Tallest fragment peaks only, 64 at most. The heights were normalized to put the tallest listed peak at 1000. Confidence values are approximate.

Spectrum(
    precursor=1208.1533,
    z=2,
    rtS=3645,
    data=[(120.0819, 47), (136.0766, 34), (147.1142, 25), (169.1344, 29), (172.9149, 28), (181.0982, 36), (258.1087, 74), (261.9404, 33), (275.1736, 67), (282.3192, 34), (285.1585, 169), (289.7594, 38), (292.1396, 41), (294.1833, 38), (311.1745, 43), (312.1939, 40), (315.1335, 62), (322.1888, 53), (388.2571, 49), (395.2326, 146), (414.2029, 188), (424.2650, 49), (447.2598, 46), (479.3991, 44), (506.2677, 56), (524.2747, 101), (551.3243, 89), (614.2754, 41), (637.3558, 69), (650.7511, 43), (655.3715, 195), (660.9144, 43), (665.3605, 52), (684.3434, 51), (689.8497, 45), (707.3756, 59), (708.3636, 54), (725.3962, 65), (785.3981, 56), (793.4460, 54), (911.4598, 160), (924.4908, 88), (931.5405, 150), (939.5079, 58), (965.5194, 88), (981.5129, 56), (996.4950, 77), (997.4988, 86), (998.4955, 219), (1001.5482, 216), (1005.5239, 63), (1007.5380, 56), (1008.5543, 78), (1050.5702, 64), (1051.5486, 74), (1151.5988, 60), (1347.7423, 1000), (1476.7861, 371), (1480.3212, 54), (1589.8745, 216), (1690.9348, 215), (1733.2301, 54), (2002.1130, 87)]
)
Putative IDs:
1. VGQEPTLTLEPVNIMELYLGAK (prob. 0.99)
PTMs: none; Matched intensity: 63%; Backbone bonds with an ion: 12 of 21; Protein: Interleukin-36 receptor antagonist protein (IL36RN, Q9UBH0); Neutral mass: 2414.292 Da; Stretches of unproven order: V1-Q3, P5-L7, P11-I14, E16-L17, G20-A21
Fragment matches: 147.1142 y(1); 275.1736 y(3); 388.2571 y(4); 551.3243 y(5); 793.4460 y(7); 924.4908 y(8); 1347.7423 y(12); 1476.7861 y(13); 1589.8745 y(14); 1690.9348 y(15); 2002.1130 y(18); 1001.5482 y(18)(2+); 285.1585 b(3); 414.2029 b(4); 725.3962 b(7); 939.5079 b(9); 665.3605 y(12)-H2O(2+); 707.3756 b(7)-H2O; 708.3636 b(7)-NH3; 1050.5702 b(10)-H2O; 1051.5486 b(10)-NH3; 258.1087 int. QE; 294.1833 int. PTL-H2O; 311.1745 int. PVN; 312.1939 int. PTL; 315.1335 int. GQE; 655.3715 int. PTLTLE; 684.3434 int. PVNIME; 136.0766 Imm-Y

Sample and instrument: The sample was prepared from Homo sapiens. Frag. method: HCD.